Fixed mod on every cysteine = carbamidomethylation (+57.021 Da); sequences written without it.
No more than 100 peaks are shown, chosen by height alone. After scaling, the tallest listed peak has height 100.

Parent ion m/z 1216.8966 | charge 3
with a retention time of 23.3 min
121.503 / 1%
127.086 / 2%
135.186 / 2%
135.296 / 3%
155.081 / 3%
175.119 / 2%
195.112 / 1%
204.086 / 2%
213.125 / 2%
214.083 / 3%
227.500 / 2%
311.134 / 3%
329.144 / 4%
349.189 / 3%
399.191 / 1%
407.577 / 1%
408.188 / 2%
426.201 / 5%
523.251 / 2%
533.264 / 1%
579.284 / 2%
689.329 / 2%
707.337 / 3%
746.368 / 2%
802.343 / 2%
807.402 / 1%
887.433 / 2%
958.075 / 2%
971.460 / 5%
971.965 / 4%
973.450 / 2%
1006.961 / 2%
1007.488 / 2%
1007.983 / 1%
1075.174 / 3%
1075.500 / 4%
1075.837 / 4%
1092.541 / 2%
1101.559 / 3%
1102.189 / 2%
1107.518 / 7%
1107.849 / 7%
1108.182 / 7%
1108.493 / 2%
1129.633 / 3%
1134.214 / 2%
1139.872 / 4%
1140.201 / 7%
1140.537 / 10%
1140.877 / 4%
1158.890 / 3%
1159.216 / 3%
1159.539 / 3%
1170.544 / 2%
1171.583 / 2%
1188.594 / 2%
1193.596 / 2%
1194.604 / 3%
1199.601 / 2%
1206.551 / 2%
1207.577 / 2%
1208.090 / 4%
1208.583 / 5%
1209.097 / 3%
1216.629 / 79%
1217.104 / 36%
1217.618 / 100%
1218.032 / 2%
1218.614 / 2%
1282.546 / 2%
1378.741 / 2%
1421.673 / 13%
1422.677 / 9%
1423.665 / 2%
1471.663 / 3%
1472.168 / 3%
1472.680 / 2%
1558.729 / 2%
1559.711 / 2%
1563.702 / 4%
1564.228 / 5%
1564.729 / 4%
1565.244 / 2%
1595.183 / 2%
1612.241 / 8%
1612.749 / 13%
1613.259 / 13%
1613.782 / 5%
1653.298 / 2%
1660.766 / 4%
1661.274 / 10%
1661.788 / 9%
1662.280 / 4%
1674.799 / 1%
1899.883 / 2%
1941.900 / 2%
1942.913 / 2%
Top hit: SSGPPPPSGSSGNEAGAGAAAPASQHPMTGTGAVQTEAMK (90%)
Modifications: none | Elemental formula: C149H238N46O57S2 | Calculated mass: 3647.6580 Da | Mass error: +2.7 ppm | Matched intensity: 29% | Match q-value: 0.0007 | Protein match: Caprin-1 (CAPRIN1, Q1LZB6) | Position in protein: 14-53 | Precursor neutral mass: 3647.668 Da | Stretches of unproven order: S1-P4, P7-S8, G9-A15, G16-A20, P22-A23, S24-Q25, P27-M28, G30-V34, T36-E37, A38-K40
Fragment matches: int GP-CO (127.086), int GP (155.081), int PP (195.112), b3-H2O (214.083), b4-H2O (311.134), b4 (329.144), y3 (349.189), b5-H2O (408.188), b5 (426.201), b6 (523.251), y5 (579.284), b8-H2O (689.329), b8 (707.337), y17(2+) (887.433), y19(2+) (971.460), y19(2+)+i (971.965), y20(2+) (1006.961), y11 (1092.541), y25(2+) (1170.544), y12 (1193.596), y14 (1421.673), y14+i (1422.677), b34(2+) (1471.663), b34(2+)+i (1472.168), b34(2+)+2i (1472.680), y15 (1558.729), y34(2+) (1563.702), y35(2+) (1612.241), y35(2+)+i (1612.749), y35(2+)+2i (1613.259), y36(2+) (1660.766), y36(2+)+i (1661.274), y36(2+)+2i (1661.788), y36(2+)+3i (1662.280), y19 (1941.900), y19+i (1942.913)

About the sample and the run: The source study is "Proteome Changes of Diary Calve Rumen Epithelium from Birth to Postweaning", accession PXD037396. Taxonomy: Bos taurus. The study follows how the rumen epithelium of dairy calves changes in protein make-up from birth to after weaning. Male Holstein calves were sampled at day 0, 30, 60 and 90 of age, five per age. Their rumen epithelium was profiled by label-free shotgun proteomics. Recorded for this sample: strain: Holstein; material: rumen epithelium. The digest was prepared with trypsin. Acquired on Q Exactive HF with HCD.